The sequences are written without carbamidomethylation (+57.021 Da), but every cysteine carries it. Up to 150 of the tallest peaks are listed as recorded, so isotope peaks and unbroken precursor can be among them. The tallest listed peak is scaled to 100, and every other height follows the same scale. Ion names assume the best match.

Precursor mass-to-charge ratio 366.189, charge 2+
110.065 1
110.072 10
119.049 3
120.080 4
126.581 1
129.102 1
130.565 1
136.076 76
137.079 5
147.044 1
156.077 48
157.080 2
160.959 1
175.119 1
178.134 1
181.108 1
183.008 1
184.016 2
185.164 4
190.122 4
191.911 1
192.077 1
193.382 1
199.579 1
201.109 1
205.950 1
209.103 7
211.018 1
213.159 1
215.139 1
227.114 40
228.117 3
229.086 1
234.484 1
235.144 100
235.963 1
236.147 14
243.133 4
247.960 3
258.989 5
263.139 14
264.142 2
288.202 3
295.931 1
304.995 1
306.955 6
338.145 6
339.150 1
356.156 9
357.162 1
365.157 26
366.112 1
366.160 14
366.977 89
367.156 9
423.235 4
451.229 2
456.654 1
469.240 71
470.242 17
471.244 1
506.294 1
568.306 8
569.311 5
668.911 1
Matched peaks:
- y1 +H, 156.077
- y2 +A, 227.114
- y3 +E, 356.156
- y4 +L, 469.240
- y5 +V, 568.306
- b2 +YV, 263.139
- y2-H2O, 209.103
- y3-H2O, 338.145
- y4-H2O, 451.229
- a2, 235.144
- internal VL-CO, 185.164
- internal VL, 213.159
- internal LE-CO, 215.139
- internal LE, 243.133
- Imm-H, 110.072
- Imm-Y, 136.076
- Imm-Y iso1, 137.079
- y1 iso1, 157.080
- y2 iso1, 228.117
- a2 iso1, 236.147
- b2 iso1, 264.142
- y3-H2O iso1, 339.150
- y3 iso1, 357.162
- y4 iso1, 470.242
- y4 iso2, 471.244
- y5 iso1, 569.311
Best match: YVLEAH [confident]
Modified residues: none; Theoretical neutral mass: 730.3650 Da; Backbone bonds with an ion: 5 of 5; Source protein: Histidine ammonia-lyase (HAL, P42357); Location: 285-290; Residues the ladder does not order: none

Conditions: Sample origin: Homo sapiens. The fragmentation method was HCD.